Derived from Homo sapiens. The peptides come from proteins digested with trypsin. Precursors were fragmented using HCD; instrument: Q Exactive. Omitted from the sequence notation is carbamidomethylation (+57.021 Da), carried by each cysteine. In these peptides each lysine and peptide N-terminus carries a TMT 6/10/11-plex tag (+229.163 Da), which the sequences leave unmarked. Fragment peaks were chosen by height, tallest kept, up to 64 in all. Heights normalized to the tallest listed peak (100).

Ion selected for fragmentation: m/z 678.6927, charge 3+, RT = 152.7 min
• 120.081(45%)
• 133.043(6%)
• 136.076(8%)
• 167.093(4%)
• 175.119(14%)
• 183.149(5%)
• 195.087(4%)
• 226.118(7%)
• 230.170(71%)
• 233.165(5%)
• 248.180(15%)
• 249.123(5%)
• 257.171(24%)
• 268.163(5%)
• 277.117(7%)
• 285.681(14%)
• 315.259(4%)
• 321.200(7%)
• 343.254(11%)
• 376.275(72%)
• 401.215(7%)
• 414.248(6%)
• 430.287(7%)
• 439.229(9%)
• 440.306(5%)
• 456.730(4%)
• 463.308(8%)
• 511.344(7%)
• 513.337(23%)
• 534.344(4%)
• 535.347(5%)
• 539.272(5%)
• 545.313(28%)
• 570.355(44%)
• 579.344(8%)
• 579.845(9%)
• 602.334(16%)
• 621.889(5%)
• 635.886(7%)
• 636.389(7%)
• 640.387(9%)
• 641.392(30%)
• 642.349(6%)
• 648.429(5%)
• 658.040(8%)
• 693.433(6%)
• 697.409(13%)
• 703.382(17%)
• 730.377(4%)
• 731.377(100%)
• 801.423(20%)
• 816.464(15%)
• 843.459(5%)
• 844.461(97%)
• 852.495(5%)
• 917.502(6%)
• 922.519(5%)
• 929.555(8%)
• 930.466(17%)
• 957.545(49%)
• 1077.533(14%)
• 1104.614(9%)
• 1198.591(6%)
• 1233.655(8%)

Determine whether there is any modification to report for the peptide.
Negative.

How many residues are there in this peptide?
Residues: 14.

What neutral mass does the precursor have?
2033.056 Da = 3 × (m/z − 1.00728).

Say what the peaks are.
120.081  immonium F
133.043  immonium C(cam)
167.093  internal-GH-CO
195.087  internal-GH
230.170  whole tag
249.123  internal-FE-CO
257.171  y2^2
277.117  internal-FE
285.681  y3^2
315.259  a1
321.200  y4^2
343.254  b1
376.275  y1
401.215  y5^2
430.287  b2
456.730  y6-H2O^2
513.337  y2
539.272  y7^2
545.313  b3
570.355  y3
602.334  b4
641.392  y4
703.382  a5
731.377  b5
801.423  y5
816.464  a6
844.461  b6
929.555  a7
930.466  y6
957.545  b7
1077.533  y7
1104.614  b8
1233.655  b9

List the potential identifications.
LSDGELLFECAGHK (confident, 99%)

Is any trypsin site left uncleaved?
None present.

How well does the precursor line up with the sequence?
A theoretical m/z of 678.6959 puts the error at -4.7 ppm.

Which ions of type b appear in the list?
b1, b2, b3, b4, b5, b6, b7, b8 and b9.